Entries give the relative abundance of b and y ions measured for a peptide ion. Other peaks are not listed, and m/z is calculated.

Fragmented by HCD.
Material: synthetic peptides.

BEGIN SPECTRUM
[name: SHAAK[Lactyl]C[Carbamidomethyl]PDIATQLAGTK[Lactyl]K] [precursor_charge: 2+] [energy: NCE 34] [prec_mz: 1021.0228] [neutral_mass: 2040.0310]
        peak           mz     Relative   assignment
---------------------------------------------------
           1      147.113           93          y1+
           2      225.098         1000          b2+
           3      296.135          732          b3+
           4      347.229          261          y2+
           5      367.172          523          b4+
           6      448.277           95          y3+
           7      505.298          209          y4+
           8      567.289          508          b5+
           9      576.335          314          y5+
          10      689.419          160          y6+
          11      918.525          216          y8+
          12      989.563          259          y9+
          13     1102.647          161         y10+
          14     1314.726          629         y12+
END SPECTRUM

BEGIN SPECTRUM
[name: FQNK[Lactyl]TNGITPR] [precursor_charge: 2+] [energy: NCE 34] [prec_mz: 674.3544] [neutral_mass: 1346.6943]
        peak           mz     Relative   assignment
---------------------------------------------------
           1      175.119          429          y1+
           2      272.172          265          y2+
           3      276.134          359          b2+
           4      329.188           45         y6++
           5      373.219          331          y3+
           6      390.177           66          b3+
           7      479.769           13         y8++
           8      486.303           31          y4+
           9      543.325          185          y5+
          10      590.293           70          b4+
          11      657.368          130          y6+
          12      758.416          639          y7+
          13      958.532          285          y8+
          14      975.489           59          b8+
          15     1072.575         1000          y9+
          16     1200.633           15         y10+
END SPECTRUM

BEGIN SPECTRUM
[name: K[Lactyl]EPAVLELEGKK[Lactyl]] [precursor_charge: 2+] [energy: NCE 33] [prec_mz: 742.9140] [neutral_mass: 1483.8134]
        peak           mz     Relative   assignment
---------------------------------------------------
           1      219.134            5          y1+
           2      330.166          322          b2+
           3      347.229           32          y2+
           4      404.250          141          y3+
           5      427.219           32          b3+
           6      444.755            5         y7++
           7      498.256           30          b4+
           8      533.293          100          y4+
           9      578.335          232        y10++
          10      597.324           23          b5+
          11      646.377          165          y5+
          12      710.408            8          b6+
          13      775.420          197          y6+
          14      839.451            9          b7+
          15      888.504          380          y7+
          16      987.572          244          y8+
          17     1058.609          141          y9+
          18     1155.662         1000         y10+
          19     1266.694           14         b11+
          20     1284.705           27         y11+
END SPECTRUM

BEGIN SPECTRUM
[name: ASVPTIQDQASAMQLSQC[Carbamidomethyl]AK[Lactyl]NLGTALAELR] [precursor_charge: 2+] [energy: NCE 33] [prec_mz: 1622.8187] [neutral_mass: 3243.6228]
        peak           mz     Relative   assignment
---------------------------------------------------
           1      175.119          376          y1+
           2      288.203          437          y2+
           3      417.246          336          y3+
           4      488.283          385          y4+
           5      601.367          323          y5+
           6      672.404          364          y6+
           7      773.452          258          y7+
           8      830.473         1000          y8+
           9      943.557          337          y9+
          10     1057.600          518         y10+
          11     1257.716          212         y11+
          12     1328.753          225         y12+
END SPECTRUM

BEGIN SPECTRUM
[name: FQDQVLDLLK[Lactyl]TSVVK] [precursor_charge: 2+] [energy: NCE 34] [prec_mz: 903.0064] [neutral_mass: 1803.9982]
        peak           mz     Relative   assignment
---------------------------------------------------
           1      147.113          581          y1+
           2      246.181          353          y2+
           3      276.134          898          b2+
           4      391.161          422          b3+
           5      432.282          338          y4+
           6      519.220          305          b4+
           7      533.329          462          y5+
           8      733.445          712          y6+
           9      846.529          263          y7+
          10      959.614          347          y8+
          11     1074.641          727          y9+
          12     1187.725         1000         y10+
          13     1286.793          387         y11+
          14     1414.852          168         y12+
          15     1529.879          442         y13+
END SPECTRUM

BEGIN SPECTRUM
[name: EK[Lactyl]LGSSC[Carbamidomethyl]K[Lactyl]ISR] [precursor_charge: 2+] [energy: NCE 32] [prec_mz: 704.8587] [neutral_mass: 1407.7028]
        peak           mz     Relative   assignment
---------------------------------------------------
           1      175.119          668          y1+
           2      262.151          455          y2+
           3      330.166         1000          b2+
           4      375.235          269          y3+
           5      411.711          124         y6++
           6      443.250          240          b3+
           7      483.737           27         y8++
           8      500.271           28          b4+
           9      540.279           82         y9++
          10      575.351          335          y4+
          11      640.337           26        y10++
          12      834.366           14          b7+
          13      966.467          485          y8+
END SPECTRUM

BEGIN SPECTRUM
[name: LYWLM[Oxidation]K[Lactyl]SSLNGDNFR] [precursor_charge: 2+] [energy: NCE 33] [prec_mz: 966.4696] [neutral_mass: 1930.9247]
        peak           mz     Relative   assignment
---------------------------------------------------
           1      175.119         1000          y1+
           2      277.155          240          b2+
           3      322.187          130          y2+
           4      418.206          132         y7++
           5      436.230          219          y3+
           6      463.234          167          b3+
           7      608.279          152          y5+
           8      722.322          198          y6+
           9      922.438          280          y8+
          10     1009.470          309          y9+
          11     1209.586          321         y10+
          12     1210.618          137          b9+
END SPECTRUM

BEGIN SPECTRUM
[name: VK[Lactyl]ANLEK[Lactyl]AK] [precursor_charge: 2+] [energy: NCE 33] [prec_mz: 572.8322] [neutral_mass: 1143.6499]
        peak           mz     Relative   assignment
---------------------------------------------------
           1      147.113           56          y1+
           2      218.150           64          y2+
           3      300.192          278          b2+
           4      330.700            1         y5++
           5      371.229           68          b3+
           6      418.266          172          y3+
           7      485.272           10          b4+
           8      523.298          116         y8++
           9      547.309          119          y4+
          10      598.356           14          b5+
          11      660.393          101          y5+
          12      727.398            8          b6+
          13      774.436          289          y6+
          14      845.473         1000          y7+
          15      927.515            5          b7+
          16     1045.589          154          y8+
END SPECTRUM

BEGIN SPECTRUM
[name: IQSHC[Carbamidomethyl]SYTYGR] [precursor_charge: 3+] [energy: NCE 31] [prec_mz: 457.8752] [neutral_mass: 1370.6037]
        peak           mz     Relative   assignment
---------------------------------------------------
           1      175.119          665          y1+
           2      198.106           35         y3++
           3      232.140          235          y2+
           4      242.150          301          b2+
           5      248.629           90         y4++
           6      313.639           34         b5++
           7      357.155           36         b6++
           8      395.204          694          y3+
           9      466.241           36          b4+
          10      496.251          744          y4+
          11      522.222          615         y8++
          12      565.738          700         y9++
          13      626.271           41          b5+
          14      629.767           78        y10++
          15      659.315          401          y5+
          16      713.304          173          b6+
          17      746.347          448          y6+
          18      876.367           50          b7+
          19      906.377         1000          y7+
END SPECTRUM

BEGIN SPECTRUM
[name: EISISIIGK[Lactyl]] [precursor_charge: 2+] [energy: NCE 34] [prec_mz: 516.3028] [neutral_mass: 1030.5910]
        peak           mz     Relative   assignment
---------------------------------------------------
           1      219.134          233          y1+
           2      243.134           34          b2+
           3      276.155          182          y2+
           4      330.166          138          b3+
           5      395.239           23         y7++
           6      443.250           41          b4+
           7      589.356          475          y5+
           8      643.366           68          b6+
           9      789.472         1000          y7+
END SPECTRUM